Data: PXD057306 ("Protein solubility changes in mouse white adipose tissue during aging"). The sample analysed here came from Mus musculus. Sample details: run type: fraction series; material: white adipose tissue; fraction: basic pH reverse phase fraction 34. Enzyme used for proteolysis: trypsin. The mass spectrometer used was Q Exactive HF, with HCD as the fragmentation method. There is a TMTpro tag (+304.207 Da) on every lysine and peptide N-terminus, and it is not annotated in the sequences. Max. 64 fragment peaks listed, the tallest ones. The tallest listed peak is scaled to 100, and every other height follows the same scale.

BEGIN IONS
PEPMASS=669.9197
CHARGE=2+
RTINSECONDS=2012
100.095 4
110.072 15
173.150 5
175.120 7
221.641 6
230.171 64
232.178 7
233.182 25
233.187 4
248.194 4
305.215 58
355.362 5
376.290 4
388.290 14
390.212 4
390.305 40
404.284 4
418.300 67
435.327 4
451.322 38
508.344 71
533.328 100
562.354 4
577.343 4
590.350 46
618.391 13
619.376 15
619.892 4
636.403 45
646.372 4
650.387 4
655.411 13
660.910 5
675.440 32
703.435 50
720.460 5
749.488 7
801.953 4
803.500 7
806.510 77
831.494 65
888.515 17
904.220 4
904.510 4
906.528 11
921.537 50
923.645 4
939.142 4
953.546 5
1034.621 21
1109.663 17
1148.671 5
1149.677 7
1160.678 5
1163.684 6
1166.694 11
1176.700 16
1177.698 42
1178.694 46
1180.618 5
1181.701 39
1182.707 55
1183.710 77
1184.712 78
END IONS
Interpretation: LDGLQGK (0.99)
Mods: only the fixed ones; Elemental formula: C47[13C]14H105N11[15N]4O17; Calculated monoisotopic mass: 1337.8164 Da; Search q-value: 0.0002; Protein match: Trafficking protein particle complex subunit 12 (Trappc12, Q8K2L8); Organism: Mus musculus; Neutral mass: 1337.825 Da; Stretches of unproven order: none
Annotated peaks:
mz,ion
305.22,intact tag
390.31,a1
418.30,b1
451.32,y1
508.34,y2
533.33,b2
562.35,a3
590.35,b3
618.39,y3-H2O
619.38,y3-NH3
636.40,y3
660.91,prec-H2O(2+)
675.44,a4
703.44,b4
749.49,y4
803.50,a5
806.51,y5
831.49,b5
888.52,b6
904.51,y6-NH3
921.54,y6